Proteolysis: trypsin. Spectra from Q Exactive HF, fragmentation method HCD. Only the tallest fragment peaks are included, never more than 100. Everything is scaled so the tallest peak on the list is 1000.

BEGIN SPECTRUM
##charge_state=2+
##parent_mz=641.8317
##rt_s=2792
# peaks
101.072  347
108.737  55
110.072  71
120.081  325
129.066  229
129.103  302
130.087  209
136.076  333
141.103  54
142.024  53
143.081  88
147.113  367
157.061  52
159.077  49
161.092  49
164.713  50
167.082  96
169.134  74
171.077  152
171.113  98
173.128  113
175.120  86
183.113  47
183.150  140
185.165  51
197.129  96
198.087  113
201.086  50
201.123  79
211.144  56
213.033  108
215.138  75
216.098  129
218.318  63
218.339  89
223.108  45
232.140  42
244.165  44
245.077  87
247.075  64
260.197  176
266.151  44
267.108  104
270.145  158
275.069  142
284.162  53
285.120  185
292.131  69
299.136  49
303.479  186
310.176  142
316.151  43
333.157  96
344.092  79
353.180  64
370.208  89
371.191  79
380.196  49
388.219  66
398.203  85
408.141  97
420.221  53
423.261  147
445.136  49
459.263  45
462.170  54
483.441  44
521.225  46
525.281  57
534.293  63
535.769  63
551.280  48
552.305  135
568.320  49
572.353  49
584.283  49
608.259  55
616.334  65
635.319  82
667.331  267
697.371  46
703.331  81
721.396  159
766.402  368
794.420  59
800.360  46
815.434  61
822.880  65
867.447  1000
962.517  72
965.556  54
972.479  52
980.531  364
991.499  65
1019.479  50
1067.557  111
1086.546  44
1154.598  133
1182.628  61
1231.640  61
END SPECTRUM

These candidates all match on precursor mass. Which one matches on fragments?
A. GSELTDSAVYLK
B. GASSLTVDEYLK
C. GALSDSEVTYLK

Choice B (GASSLTVDEYLK).

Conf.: 0.99
Assignments: 867.447 y(7) | 766.402 y(6) | 147.113 y(1) | 980.531 y(8) | 101.072 a(2) | 136.076 Y immonium | 129.103 y(1)-H2O | 667.331 y(5) | 129.066 b(2) | 130.087 y(1)-NH3 | 285.120 b(4)-H2O | 260.197 y(2) | 423.261 y(3) | 552.305 y(4) | 1154.598 y(10) | 216.098 b(3) | 198.087 b(3)-H2O | 173.128 internal SL-CO | 1067.557 y(9) | 408.141 internal DEY | 197.129 internal LT-H2O | 245.077 internal DE | 398.203 b(5)-H2O | 201.123 internal SL | 215.138 internal LT | 962.517 y(8)-H2O | 616.334 b(7) | 534.293 y(4)-H2O | 525.281 y(9)-H2O^2 | 159.077 internal AS | 183.113 internal SL-H2O | 521.225 internal DEYL | 316.151 internal TVD